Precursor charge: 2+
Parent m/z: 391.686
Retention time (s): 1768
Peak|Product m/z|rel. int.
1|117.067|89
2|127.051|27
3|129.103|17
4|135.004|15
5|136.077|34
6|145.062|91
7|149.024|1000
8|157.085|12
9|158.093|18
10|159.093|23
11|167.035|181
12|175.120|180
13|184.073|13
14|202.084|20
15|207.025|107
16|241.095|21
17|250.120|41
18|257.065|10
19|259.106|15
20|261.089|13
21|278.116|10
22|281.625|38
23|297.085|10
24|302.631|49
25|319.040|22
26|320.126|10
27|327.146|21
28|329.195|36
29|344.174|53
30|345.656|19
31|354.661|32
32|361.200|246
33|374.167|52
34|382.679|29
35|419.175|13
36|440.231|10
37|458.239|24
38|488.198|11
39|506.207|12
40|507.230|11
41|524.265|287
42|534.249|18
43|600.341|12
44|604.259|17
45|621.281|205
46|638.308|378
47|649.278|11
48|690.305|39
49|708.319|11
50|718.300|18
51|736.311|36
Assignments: y1 +R at 175.120, y2 +W at 361.200, y3 +Y at 524.265, y4 +N at 638.308, b2 +GS at 145.062, b3 +N at 259.106, y1-NH3 at 158.093, y2-NH3 at 344.174, y4-NH3 at 621.281, y5-NH3 at 708.319, y5-NH3(2+) at 354.661, b2-H2O at 127.051, b3-H2O at 241.095, a2 at 117.067, prec-H2O(2+) at 382.679, internal-SN-H2O at 184.073, internal-SN at 202.084, internal-NY-CO at 250.120, internal-NY at 278.116, imm(Y) at 136.077, imm(W) at 159.093
Suggested sequence: GSNYWR
Est. probability: 0.95
Runners-up: none found
PTMs: none | Molecular formula: C35H47N11O10 | Intensity explained: 50% | From protein: Protein disulfide-isomerase A3 (PDIA3, P30101) | Protein positions: 275-280 | Taxon: Homo sapiens | Precursor neutral mass: 781.357 Da | Order taken from the database: G1-S2

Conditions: Sampled organism(s): Homo sapiens. The proteins were cleaved with trypsin. The experiment used HCD for fragmentation.